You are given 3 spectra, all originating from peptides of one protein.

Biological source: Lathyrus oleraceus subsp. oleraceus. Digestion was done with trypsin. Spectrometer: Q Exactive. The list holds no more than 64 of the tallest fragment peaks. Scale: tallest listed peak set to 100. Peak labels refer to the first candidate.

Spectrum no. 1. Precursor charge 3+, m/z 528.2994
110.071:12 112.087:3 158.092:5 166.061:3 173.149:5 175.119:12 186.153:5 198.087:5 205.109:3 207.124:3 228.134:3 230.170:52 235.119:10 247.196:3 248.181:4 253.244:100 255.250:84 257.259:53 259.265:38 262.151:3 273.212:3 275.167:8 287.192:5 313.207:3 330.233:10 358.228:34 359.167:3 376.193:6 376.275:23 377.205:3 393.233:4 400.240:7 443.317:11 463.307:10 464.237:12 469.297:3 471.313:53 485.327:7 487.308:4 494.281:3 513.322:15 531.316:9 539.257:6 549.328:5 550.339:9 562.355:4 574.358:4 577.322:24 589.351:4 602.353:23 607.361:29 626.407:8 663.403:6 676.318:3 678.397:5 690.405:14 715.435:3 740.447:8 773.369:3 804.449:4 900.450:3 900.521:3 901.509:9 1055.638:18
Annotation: 230.170 cleaved tag, 376.275 y1, 377.205 b1, 400.240 b2-64, 463.307 y2, 464.237 b2, 513.322 b3-64, 549.328 a3, 550.339 y3, 577.322 b3, 589.351 y4-18, 607.361 y4, 626.407 b4-64, 678.397 y5, 690.405 b4, 740.447 b5-64, 804.449 b5
Top hit: (+229.16)-M(+15.99)SILNTAGSSK(+229.16)
ID confidence: 99%

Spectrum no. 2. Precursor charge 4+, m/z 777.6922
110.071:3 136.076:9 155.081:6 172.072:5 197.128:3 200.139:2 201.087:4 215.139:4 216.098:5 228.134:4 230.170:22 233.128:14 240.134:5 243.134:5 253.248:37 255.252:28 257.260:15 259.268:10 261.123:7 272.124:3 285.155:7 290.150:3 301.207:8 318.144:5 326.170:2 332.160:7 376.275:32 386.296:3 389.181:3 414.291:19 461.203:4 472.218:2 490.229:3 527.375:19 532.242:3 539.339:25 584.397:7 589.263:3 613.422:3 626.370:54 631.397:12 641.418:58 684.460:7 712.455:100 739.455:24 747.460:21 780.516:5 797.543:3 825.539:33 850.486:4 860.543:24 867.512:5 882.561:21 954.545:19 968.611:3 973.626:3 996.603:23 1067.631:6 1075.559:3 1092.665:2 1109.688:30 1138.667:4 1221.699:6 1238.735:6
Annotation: 136.076 imm. Y, 155.081 internal GP, 172.072 internal GN, 197.128 internal LT-18, 200.139 internal LN-28, 201.087 internal AE, 215.139 internal LT, 216.098 internal SQ, 228.134 internal LN, 230.170 cleaved tag, 233.128 internal PY-28, 243.134 internal LE, 261.123 internal PY, 272.124 internal AEA, 285.155 internal IGN, 301.207 b1, 318.144 internal GPY, 332.160 internal PYA, 376.275 y1, 386.296 a2, 389.181 internal GPYA, 414.291 b2, 461.203 internal PYAE, 527.375 b3, 532.242 internal PYAEA, 539.339 y2, 613.422 a4, 626.370 y3, 641.418 b4, 684.460 a5, 712.455 b5, 739.455 y4, 797.543 a6, 825.539 b6, 850.486 y5-17, 867.512 y5, 882.561 b7, 954.545 y6, 968.611 a8, 996.603 b8, 1067.631 y7, 1092.665 b9-17, 1109.688 b9, 1138.667 y8, 1221.699 b10-17, 1238.735 b10
Top hit: (+229.16)-ALLNAIGNLELTGPYAEALSQLSYK(+229.16)
ID confidence: 99%

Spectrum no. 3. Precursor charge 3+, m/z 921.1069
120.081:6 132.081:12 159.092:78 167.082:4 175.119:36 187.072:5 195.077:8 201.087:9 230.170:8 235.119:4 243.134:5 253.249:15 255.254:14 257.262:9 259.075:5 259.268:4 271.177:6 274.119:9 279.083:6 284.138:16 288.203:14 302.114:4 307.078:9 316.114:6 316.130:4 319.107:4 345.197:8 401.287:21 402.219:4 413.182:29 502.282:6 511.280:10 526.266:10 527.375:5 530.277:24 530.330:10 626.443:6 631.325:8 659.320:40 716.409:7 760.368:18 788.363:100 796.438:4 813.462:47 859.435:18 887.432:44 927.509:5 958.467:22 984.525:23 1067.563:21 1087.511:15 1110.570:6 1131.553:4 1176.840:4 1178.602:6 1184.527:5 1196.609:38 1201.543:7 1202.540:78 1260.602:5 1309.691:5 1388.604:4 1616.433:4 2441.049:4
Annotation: 159.092 imm. W, 175.119 y1, 201.087 internal AE, 230.170 cleaved tag, 243.134 internal LE, 271.177 y2-17, 274.119 internal DW-28, 284.138 internal PW, 288.203 y2, 302.114 internal DW, 316.114 internal AED, 316.130 internal WE, 319.107 internal M(+15.99)GN, 345.197 b1, 401.287 y3, 402.219 b2, 413.182 internal PWE, 502.282 a3, 526.266 internal PWEI, 530.277 b3, 530.330 y4, 631.325 a4, 659.320 b4, 716.409 y5, 760.368 a5, 788.363 b5, 796.438 y6-17, 813.462 y6, 859.435 a6, 887.432 b6, 927.509 y7, 958.467 b7, 984.525 y8, 1067.563 y9-64, 1087.511 b8, 1131.553 y9, 1184.527 b9-18, 1196.609 y10-64, 1202.540 b9, 1260.602 y10, 1309.691 y11-64
Top hit: (+229.16)-DGQEEVAEDWLEM(+15.99)GNPWEIIR
ID confidence: 99%

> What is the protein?
Alpha-1,4 glucan phosphorylase (KIW84_011729, A0A9D5BFS4, Pisum sativum).

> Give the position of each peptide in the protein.
ALLNAIGNLELTGPYAEALSQLSYK (164-188), DGQEEVAEDWLEMGNPWEIIR (243-263), MSILNTAGSSK (962-972).

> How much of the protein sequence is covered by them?
Of the 995 residues in the protein, the peptides cover 57, or 6%.